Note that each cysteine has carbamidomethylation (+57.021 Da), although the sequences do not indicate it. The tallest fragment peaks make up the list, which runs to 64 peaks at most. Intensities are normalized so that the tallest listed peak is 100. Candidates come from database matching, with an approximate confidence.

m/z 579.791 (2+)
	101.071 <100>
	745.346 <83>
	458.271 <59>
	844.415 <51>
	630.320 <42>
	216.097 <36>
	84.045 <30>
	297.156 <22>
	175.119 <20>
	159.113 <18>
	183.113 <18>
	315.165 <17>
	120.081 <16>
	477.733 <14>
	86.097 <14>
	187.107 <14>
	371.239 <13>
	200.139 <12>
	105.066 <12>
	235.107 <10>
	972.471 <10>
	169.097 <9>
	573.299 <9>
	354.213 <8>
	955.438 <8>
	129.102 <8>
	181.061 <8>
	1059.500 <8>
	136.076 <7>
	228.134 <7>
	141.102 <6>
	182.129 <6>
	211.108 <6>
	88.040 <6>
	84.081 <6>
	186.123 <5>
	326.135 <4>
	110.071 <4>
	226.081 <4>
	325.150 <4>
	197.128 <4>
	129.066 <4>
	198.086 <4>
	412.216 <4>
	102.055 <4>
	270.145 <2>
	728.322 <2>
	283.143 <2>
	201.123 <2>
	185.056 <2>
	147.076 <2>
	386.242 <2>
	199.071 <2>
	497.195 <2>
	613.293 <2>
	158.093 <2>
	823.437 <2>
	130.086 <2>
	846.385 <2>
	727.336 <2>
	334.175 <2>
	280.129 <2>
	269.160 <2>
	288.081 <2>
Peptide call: VSQVDGDSPVR
P(correct): 99%
Modifications: none | Elemental formula: C47H79N15O19 | Calculated monoisotopic mass: 1157.5677 Da | Matched intensity: 77% | Cleavages seen: 9 of 10 | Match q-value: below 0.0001 | Protein's organism: Danio rerio | Measured neutral mass: 1157.567 Da | Residues the ladder does not order: P9-V10
Fragment annotation: 101.071 immonium Q, 745.346 y7, 458.271 y4, 844.415 y8, 630.320 y6, 216.097 internal SQ, 84.045 immonium Q-NH3, 297.156 b3-H2O, 175.119 y1, 159.113 a2, 315.165 b3, 477.733 y9-H2O++, 187.107 b2, 371.239 y3, 200.139 internal QV-CO, 972.471 y9, 169.097 b2-H2O, 573.299 y5, 354.213 y3-NH3, 955.438 y9-NH3, 1059.500 y10, 228.134 internal QV, 88.040 immonium D, 197.128 internal PV, 198.086 internal SQ-H2O, 728.322 y7-NH3, 613.293 y6-NH3, 158.093 y1-NH3, 727.336 y7-H2O, 288.081 internal DGD

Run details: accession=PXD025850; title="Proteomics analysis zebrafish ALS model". Sample source (organism): Danio rerio. Proteins were subjected to digestion with trypsin. Data were collected on Q Exactive.